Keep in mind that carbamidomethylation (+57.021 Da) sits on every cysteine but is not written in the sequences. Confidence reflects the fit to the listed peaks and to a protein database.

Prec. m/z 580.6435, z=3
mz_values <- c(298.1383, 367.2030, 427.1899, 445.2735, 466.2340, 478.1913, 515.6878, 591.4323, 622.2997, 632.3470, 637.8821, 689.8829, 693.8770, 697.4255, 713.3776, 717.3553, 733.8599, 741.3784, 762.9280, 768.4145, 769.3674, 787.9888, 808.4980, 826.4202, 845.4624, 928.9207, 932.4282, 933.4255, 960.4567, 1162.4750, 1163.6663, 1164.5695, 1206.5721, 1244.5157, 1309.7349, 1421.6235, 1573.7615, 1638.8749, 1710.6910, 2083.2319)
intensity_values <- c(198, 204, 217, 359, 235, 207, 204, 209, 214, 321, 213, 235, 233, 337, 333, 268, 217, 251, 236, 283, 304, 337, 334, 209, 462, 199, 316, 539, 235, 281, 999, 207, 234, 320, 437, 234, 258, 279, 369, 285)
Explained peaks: 445.2735 y4 | 808.4980 y7 +LIH | 713.3776 y12++ | 622.2997 b5 | 769.3674 b6 +F | 932.4282 b7 +Y
Putative IDs:
* KWSYGFYLIHLQGK - 90%
Modified residues: none
Formula: C86H122N20O19
Bonds covered: 5 of 13
Organism: Mus musculus
Neutral mass: 1738.909 Da
Order not fixed by the main ion series: K1-W2, S3-G5, L8-H10, L11-K14

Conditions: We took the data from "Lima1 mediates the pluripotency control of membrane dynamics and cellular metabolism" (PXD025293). The sample was sourced from Mus musculus. Protein digestion was performed with trypsin. Tandem mass spectra were obtained on timsTOF Pro. Note that fragments of known charge are reported as if singly charged.